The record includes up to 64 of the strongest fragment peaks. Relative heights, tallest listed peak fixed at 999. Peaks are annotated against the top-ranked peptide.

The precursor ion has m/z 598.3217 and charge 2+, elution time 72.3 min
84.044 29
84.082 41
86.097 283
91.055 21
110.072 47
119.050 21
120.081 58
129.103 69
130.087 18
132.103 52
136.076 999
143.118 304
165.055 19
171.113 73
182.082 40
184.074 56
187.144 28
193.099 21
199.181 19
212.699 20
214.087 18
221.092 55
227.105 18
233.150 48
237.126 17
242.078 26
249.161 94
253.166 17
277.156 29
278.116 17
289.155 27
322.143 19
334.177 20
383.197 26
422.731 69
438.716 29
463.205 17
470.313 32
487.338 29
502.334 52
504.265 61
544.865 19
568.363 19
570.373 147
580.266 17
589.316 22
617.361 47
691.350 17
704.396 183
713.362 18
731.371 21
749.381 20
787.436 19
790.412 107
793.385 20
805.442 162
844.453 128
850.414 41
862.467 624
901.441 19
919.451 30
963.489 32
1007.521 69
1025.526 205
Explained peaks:
- 132.103: y(1) +L
- 233.150: y(2) +T
- 502.334: y(4) +RL
- 617.361: y(5) +D
- 704.396: y(6) +S
- 805.442: y(7) +T
- 862.467: y(8) +G
- 1025.526: y(9) +Y
- 171.113: b(2) +GL
- 334.177: b(3) +Y
- 850.414: b(8)
- 963.489: b(9) +L
- 787.436: y(7)-H2O
- 844.453: y(8)-H2O
- 422.731: y(8)-H2O^2
- 1007.521: y(9)-H2O
- 504.265: y(9)-H2O^2
- 143.118: a(2)
- 589.316: p-H2O^2
- 193.099: internal-YG-CO
- 221.092: internal-YG
- 249.161: internal-LY-CO
- 277.156: internal-LY
- 322.143: internal-YGT
- 86.097: Imm-L/I
- 136.076: Imm-Y
Proposed peptides: {"GLYGTSDRLTL": 0.99}
Elemental formula: C52H86N14O18
Calculated monoisotopic mass: 1194.6245 Da
Explained intensity: 75%
Bonds covered: 9 of 10
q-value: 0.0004
Protein: F-box/LRR-repeat protein 6 (FBXL6, Q8N531)
Protein's organism: Homo sapiens
Neutral mass: 1194.629 Da

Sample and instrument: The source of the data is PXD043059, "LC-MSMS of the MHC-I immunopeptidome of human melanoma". Taxonomy: Homo sapiens. Sample conditions: extract: MHC class I immunoprecipitated peptides. Prep note: protease digestion skipped. Instrument: orbitrap.